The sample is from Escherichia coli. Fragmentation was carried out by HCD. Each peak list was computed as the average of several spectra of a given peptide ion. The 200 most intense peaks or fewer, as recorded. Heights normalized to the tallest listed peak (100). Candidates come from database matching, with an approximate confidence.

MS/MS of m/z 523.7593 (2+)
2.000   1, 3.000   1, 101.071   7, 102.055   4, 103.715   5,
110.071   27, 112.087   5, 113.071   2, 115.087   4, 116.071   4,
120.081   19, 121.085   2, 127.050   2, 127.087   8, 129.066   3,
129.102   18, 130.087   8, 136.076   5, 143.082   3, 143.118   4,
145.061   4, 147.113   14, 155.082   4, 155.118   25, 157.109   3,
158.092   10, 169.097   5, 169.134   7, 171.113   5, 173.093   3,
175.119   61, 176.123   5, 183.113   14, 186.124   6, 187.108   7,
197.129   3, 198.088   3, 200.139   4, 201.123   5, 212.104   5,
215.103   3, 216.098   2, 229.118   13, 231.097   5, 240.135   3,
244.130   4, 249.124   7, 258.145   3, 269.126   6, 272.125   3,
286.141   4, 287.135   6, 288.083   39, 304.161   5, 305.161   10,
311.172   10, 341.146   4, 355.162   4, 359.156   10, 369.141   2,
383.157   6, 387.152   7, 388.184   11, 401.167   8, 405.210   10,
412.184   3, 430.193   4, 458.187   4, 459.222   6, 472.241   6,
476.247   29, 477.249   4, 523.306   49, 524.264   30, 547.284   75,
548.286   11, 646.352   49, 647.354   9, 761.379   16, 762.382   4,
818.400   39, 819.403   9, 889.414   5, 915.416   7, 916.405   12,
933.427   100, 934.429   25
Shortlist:
1. LN(+0.98)GDVAATER (0.99)
Modifications: deamidation on N2
Elemental formula: C42H71N13O18
Monoisotopic mass: 1045.5040 Da
Source protein: Malate:quinone oxidoreductase (mqo, P33940)
Residues: 498-507
Species: Escherichia coli
Order not shown by the fragments: none
Fragment annotation: 102.055 is Imm-E, 112.087 is Imm-R-NH3, 115.087 is internal AA-CO, 143.082 is internal AA, 143.118 is internal VA-CO, 155.082 is internal AT-H2O, 157.109 is y1-H2O+, 158.092 is y1-NH3+, 171.113 is internal VA, 173.093 is internal AT, 175.119 is y1+, 176.123 is y1+ 13C, 187.108 is internal DV-CO, 201.123 is a2+, 215.103 is internal DV, 229.118 is b2+, 231.097 is internal TE, 244.130 is internal AAT, 258.145 is a3+, 272.125 is internal GDV, 286.141 is b3+, 287.135 is y2-NH3+, 288.083 is internal N(+0.98)GD, 304.161 is y2+, 383.157 is b4-H2O+, 387.152 is internal N(+0.98)GDV, 388.184 is y3-NH3+, 401.167 is b4+, 405.210 is y3+, 459.222 is y4-NH3+, 476.247 is y4+, 477.249 is y4+ 13C, 547.284 is y5+, 548.286 is y5+ 13C, 646.352 is y6+, 647.354 is y6+ 13C, 761.379 is y7+, 762.382 is y7+ 13C, 818.400 is y8+, 819.403 is y8+ 13C, 915.416 is y9-H2O+, 916.405 is y9-NH3+, 933.427 is y9+, 934.429 is y9+ 13C